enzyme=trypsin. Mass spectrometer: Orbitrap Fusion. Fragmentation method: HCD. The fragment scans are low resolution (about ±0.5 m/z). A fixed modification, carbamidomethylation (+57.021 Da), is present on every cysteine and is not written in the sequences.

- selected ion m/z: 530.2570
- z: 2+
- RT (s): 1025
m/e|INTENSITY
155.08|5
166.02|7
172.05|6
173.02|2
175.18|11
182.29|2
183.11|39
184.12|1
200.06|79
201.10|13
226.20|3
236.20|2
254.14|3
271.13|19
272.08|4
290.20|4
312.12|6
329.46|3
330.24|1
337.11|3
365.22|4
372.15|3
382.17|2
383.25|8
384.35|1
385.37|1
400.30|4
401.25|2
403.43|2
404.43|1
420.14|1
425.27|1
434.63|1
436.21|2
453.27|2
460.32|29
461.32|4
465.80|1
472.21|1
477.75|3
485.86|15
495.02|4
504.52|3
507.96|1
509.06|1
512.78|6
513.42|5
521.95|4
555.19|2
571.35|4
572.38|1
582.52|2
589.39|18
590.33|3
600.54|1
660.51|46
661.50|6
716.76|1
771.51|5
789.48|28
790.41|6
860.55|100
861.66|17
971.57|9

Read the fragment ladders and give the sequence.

The precursor ion at m/z 530.2570 carries charge 2+, so its neutral mass is 1058.499 Da.

y ions in order from the C-terminus, measured from water plus a proton (19.018):
y1 175.18: +156.16 = R
y2 290.20: +115.02 = D
y4 460.32: +170.12 = a gap (could be A + V, or G + L/I, in either order)
y5 589.39: +129.07 = E
y6 660.51: +71.12 = A
y7 789.48: +128.97 = E
y8 860.55: +71.07 = A
The last y ion falls 198.96 short of MH+, which corresponds to a gap (could be A + K/Q, in either order)

The b-ion series, read from the N-terminus, with a start of 1.007 (one proton):
b2 200.06: +199.05 = a gap (could be A + K/Q, in either order)
b3 271.13: +71.07 = A
b4 400.30: +129.17 = E

What the steps support is [199.05]AEAE[170.12]DR; they leave the rest open.

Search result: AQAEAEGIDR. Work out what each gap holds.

199.05: AQ, 199.096 by calculation
170.12: GI, 170.106 by calculation
The whole peptide comes to 1058.499 Da, against 1058.499 measured.

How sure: 0.99
Identified fragments: a2 = 172.05, y1 = 175.18, b2-NH3 = 183.11, b2 = 200.06, b3-NH3 = 254.14, b3 = 271.13, y2 = 290.20, a4 = 372.15, b4-NH3 = 383.25, b4-NH3 isotope = 384.35, b4 = 400.30, y4 = 460.32, y4 isotope = 461.32, y9-H2O 2+ = 485.86, y9 2+ = 495.02, y5-H2O = 571.35, y5 = 589.39, y5 isotope = 590.33, y6 = 660.51, y6 isotope = 661.50, y7-H2O = 771.51, y7 = 789.48, y7 isotope = 790.41, y8 = 860.55, y8 isotope = 861.66, y9-NH3 = 971.57